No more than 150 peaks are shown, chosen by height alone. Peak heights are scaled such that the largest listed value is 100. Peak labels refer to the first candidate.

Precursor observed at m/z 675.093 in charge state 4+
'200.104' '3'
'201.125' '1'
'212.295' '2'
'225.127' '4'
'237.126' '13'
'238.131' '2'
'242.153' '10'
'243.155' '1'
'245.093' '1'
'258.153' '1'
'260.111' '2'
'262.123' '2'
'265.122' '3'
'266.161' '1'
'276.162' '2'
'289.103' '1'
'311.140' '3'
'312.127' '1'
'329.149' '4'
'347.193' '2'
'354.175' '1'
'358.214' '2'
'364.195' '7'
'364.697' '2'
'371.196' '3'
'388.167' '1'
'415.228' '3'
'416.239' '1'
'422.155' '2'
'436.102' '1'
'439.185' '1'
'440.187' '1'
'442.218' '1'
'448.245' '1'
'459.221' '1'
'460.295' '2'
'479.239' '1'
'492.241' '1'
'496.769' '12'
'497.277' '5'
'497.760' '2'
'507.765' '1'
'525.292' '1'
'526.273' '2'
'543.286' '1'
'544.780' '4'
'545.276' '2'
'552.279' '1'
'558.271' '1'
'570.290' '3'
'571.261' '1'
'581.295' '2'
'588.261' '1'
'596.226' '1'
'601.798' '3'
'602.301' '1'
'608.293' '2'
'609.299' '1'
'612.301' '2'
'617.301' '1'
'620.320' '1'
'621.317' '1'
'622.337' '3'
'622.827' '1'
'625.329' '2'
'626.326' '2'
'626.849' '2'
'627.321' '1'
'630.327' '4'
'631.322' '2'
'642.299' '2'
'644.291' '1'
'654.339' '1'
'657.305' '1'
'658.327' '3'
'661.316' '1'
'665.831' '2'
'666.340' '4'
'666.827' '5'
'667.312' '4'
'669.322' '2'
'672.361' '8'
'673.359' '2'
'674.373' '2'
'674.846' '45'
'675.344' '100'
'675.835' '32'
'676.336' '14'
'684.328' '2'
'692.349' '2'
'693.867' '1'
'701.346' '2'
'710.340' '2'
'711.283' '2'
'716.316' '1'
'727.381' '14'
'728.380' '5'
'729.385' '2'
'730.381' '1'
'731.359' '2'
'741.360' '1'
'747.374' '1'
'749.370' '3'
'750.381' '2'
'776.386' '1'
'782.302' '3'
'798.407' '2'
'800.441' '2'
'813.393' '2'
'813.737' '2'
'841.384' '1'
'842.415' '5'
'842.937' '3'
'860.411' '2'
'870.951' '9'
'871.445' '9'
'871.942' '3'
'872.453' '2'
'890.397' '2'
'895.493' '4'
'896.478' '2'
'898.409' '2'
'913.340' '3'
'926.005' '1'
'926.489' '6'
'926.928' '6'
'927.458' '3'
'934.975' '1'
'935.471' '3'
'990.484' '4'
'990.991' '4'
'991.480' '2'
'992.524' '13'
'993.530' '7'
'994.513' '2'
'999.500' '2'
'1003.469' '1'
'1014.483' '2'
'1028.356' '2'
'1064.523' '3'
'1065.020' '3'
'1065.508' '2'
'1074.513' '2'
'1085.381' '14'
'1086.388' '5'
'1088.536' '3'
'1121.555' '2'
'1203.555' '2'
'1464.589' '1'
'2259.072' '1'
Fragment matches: y4 = 358.214, y5 = 415.228, y6 = 543.286, y7 = 630.327, y8 = 727.381, y8^2 = 364.195, y9 = 798.407, y10^2 = 448.245, y11 = 992.524, y11^2 = 496.769, y12 = 1121.555, y13^2 = 625.329, y14^2 = 693.867, y17^2 = 842.415, y18^2 = 870.951, y19^2 = 934.975, y20^3 = 666.340, y21^2 = 1064.523, y23^3 = 776.386, b2 = 242.153, b3 = 371.196, b5 = 570.290, b6 = 701.346, b9 = 1014.483, y6-17 = 526.273, y7-18 = 612.301, y8-17 = 710.340, y20-17^2 = 990.484, b2-17 = 225.127, b3-17 = 354.175, b5-18 = 552.279, b13-17^2 = 716.316, int QEA-18 = 311.140, int QEA = 329.149, int QMQ = 388.167, b2 isotope = 243.155, y8^2 isotope = 364.697, y8 isotope = 728.380, y8 2nd isotope = 729.385, y19^2 isotope = 935.471, y20-17^2 isotope = 990.991, y11 isotope = 993.530, y21^2 isotope = 1065.020
Match: LQEAQMQQGPEAHKEPPAPSQGPGGK
Assignment confidence: almost certain
Other candidates: none close
PTMs: none
Elemental formula: C114H181N35O39S
Calculated monoisotopic mass: 2696.2977 Da
Explained intensity: 27%
Measured neutral mass: 2696.343 Da
Order taken from the database: L1-Q2, A4-Q5, P10-A12, P23-K26

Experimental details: The sample was taken from Homo sapiens. Experimental condition: strain: HK-2; material: cells; treatment: sodium oxalate. Proteolysis: trypsin. Instrument and fragmentation method: Q Exactive, HCD.